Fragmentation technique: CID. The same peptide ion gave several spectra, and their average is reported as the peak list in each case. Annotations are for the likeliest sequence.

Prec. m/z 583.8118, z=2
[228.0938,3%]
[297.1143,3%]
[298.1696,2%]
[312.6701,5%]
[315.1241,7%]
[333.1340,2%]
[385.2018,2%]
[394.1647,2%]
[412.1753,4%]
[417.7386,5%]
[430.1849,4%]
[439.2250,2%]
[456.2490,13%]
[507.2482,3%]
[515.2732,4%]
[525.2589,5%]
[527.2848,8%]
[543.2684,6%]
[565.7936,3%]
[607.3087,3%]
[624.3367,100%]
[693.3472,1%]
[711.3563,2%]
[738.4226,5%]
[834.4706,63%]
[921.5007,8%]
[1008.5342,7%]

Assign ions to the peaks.
624.34 is y6, 834.47 is y8, 456.25 is y4, 921.50 is y9, 527.28 is y5, 1008.53 is y10, 315.12 is b4-H2O, 543.27 is b6, 417.74 is y8²⁺, 525.26 is b6-H2O, 312.67 is y6²⁺, 412.18 is b5-H2O, 515.27 is a6, 430.18 is b5, 607.31 is y6-NH3, 228.09 is b3-H2O, 333.13 is b4, 711.36 is b8, 439.23 is y4-NH3, 385.20 is internal-SSPL, 298.17 is internal-SPL, 693.35 is b8-H2O

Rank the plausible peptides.
ASSSPLPAPSPR
Confidence: 99%

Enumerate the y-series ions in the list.
y4, y5, y6, y8, y9 and y10.

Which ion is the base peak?
The identity of the m/z 624.3367 peak is y6: the last 6 residues (PAPSPR), charge 1+.

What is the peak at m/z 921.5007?
The identity of the m/z 921.5007 peak is y9: the last 9 residues (SPLPAPSPR), charge 1+.

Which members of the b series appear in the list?
b4, b5, b6 and b8.